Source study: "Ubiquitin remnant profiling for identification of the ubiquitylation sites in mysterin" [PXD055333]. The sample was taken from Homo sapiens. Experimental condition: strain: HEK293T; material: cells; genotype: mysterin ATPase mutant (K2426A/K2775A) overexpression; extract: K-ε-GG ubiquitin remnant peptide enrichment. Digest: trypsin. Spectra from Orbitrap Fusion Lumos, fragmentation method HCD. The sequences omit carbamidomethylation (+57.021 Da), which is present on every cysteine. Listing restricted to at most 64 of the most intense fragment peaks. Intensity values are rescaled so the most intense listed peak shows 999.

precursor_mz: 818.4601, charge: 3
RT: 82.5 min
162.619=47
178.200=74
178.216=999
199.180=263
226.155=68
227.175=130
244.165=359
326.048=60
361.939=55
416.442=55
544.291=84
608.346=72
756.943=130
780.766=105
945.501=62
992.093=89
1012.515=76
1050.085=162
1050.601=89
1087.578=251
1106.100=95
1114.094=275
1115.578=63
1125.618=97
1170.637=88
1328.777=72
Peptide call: ILEDDLK[GG]AIIKPQYVDQIPK (probable)
Molecular formula: C112H185N27O34; Theoretical neutral mass: 2452.3577 Da; Backbone bonds with an ion: 8 of 19; Protein match: ATP-binding cassette sub-family E member 1 (ABCE1, P61221); Position in protein: 159-178; Observed mass: 2452.358 Da
Peak annotations: 199.180 -> a2, 226.155 -> y2-H2O, 227.175 -> b2, 244.165 -> y2, 544.291 -> y9 2+, 608.346 -> y10 2+, 756.943 -> y13 2+, 780.766 -> y19 3+, 1012.515 -> b8, 1087.578 -> y9, 1114.094 -> y18 2+, 1125.618 -> b9, 1170.637 -> y19 2+, 1328.777 -> y11